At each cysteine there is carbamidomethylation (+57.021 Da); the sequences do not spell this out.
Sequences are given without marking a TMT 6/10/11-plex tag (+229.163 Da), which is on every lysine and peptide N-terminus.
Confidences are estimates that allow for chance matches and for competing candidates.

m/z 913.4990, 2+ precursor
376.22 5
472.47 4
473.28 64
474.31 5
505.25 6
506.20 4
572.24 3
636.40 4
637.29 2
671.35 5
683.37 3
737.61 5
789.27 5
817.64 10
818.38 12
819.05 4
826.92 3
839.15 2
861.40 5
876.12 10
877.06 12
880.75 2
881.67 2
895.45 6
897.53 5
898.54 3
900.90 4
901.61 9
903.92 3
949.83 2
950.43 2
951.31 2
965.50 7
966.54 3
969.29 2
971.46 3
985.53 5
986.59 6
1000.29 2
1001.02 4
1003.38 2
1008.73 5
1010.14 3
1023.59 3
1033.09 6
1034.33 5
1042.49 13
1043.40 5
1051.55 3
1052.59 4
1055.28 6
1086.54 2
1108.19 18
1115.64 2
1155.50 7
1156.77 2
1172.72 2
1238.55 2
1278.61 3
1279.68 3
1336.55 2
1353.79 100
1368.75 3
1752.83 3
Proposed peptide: DLNVFFSWDPK (99%)
Calculated mass: 1824.9816 Da; Precursor error: +1.0 ppm; Explained intensity: 51%; Bond coverage: 9 of 10; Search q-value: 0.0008; From protein: N-alpha-acetyltransferase 25, NatB auxiliary subunit (NAA25, Q14CX7); Measured neutral mass: 1824.983 Da; Residues the ladder does not order: D1-L2
Assigned peaks: 376.22: y1+, 473.28: y2+, 861.40: y5+, 1155.50: y7+, 1368.75: y9+, 572.24: b3+, 671.35: b4+, 818.38: b5+, 965.50: b6+, 1052.59: b7+, 1238.55: b8+, 1353.79: b9+, 1336.55: b9-NH3+, 474.31: y2+ 13C, 966.54: b6+ 13C

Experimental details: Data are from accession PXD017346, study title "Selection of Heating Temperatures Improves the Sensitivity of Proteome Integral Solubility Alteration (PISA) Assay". Organism of origin: Homo sapiens. Lysates reduced (TCEP), alkylated (iodoacetamide), SP3 on-bead Lys-C/trypsin digestion, TMT labelling, pooling, high-pH reversed-phase fractionation into 24 fractions; LC-MS/MS with FAIMS on Orbitrap Fusion. Recorded for this sample: material: cell line lysate. Enzyme: trypsin. Mass spectrometer: Orbitrap Fusion. Fragmentation method: CID. Low-resolution MS/MS; allow 0.5 m/z on fragment masses.